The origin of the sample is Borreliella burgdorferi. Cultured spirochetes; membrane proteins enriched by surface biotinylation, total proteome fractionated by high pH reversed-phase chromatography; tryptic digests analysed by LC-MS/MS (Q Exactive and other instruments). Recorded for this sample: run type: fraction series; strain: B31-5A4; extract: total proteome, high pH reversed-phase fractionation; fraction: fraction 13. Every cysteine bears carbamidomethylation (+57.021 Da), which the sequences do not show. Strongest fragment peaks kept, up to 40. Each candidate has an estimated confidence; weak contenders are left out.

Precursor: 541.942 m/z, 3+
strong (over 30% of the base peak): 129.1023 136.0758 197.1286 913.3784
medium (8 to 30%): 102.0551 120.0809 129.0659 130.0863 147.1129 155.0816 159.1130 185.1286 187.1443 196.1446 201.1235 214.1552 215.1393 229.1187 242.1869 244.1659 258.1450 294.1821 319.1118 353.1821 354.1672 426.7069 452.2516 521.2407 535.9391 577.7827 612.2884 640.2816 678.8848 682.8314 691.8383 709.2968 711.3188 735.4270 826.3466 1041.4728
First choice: no reliable match